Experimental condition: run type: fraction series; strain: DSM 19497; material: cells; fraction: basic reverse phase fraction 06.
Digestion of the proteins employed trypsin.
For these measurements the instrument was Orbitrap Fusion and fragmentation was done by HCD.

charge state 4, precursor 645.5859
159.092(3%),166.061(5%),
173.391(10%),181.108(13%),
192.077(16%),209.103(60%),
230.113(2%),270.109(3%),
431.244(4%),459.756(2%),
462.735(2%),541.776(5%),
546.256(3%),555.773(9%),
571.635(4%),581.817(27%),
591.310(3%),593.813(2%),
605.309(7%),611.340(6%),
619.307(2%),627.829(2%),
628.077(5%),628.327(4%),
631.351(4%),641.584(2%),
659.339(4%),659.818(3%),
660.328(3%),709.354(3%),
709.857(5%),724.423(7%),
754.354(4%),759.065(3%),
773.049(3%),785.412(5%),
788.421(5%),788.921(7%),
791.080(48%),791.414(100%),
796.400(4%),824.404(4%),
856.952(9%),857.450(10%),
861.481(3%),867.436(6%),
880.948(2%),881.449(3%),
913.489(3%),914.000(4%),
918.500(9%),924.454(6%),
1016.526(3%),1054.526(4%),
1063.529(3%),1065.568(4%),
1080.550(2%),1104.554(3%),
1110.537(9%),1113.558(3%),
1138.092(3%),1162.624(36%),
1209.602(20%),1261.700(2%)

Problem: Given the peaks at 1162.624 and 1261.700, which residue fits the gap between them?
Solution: For a gap of 99.076, the match is valine (V), with residue mass 99.068.

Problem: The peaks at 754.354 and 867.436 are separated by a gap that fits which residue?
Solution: The residue mass of leucine or isoleucine (L/I) is 113.084, which matches the gap of 113.082.

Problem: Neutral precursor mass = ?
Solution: (m/z − 1.00728) × 4 = 2578.314 Da.

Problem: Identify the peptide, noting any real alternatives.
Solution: AHPGDYLLHGAWVPFGHITYTVK
Chance of being right: 99%

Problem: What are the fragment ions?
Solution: 159.092 [immonium W], 181.108 [a2], 209.103 [b2], 270.109 [int. PGD], 431.244 [y7(2+)], 459.756 [y8(2+)], 546.256 [int. PGDYL], 571.635 [y15(3+)], 581.817 [y10(2+)], 611.340 [y5], 619.307 [b17(3+)], 627.829 [y22(4+)], 628.077 [y22(4+) iso1], 628.327 [y22(4+) iso2], 631.351 [y11(2+)], 659.339 [int. PGDYLL], 659.818 [b12(2+)], 709.354 [b13(2+)], 709.857 [b13(2+) iso1], 724.423 [y6], 754.354 [b7], 788.421 [y14(2+)], 788.921 [y14(2+) iso1], 791.080 [y21(3+)], 791.414 [y21(3+) iso1], 856.952 [y15(2+)], 857.450 [y15(2+) iso1], 861.481 [y7], 867.436 [b8], 913.489 [y16(2+)], 918.500 [y8], 1065.568 [y9], 1162.624 [y10], 1261.700 [y11]